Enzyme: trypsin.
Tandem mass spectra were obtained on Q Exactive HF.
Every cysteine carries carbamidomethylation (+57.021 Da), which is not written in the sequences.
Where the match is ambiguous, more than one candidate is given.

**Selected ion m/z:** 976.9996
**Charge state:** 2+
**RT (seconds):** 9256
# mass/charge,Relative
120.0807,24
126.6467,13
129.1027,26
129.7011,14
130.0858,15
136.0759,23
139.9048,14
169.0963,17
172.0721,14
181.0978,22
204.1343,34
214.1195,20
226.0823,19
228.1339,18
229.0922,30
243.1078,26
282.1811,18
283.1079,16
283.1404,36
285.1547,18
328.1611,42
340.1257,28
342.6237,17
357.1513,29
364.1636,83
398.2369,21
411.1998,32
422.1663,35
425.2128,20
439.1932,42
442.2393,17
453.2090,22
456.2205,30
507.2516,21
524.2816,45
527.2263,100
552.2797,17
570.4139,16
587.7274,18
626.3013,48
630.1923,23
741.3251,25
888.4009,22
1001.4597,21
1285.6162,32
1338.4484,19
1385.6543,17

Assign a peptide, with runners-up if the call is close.
VGGNQIVGINLFDVYCGK
ID confidence: near certain
Also possible: -

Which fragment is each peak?
204.1343 y2 | 364.1636 y3 | 527.2263 y4 | 626.3013 y5 | 741.3251 y6 | 888.4009 y7 | 1001.4597 y8 | 1285.6162 y11 | 214.1195 b3 | 328.1611 b4 | 456.2205 b5 | 130.0858 y1-NH3 | 439.1932 b5-NH3 | 552.2797 b6-NH3 | 129.1027 a2 | 172.0721 internal GN | 228.1339 internal IN | 229.0922 internal GGN | 243.1078 internal NQ | 285.1547 internal GIN | 357.1513 internal GGNQ | 398.2369 internal QIVG | 120.0807 Imm-F | 136.0759 Imm-Y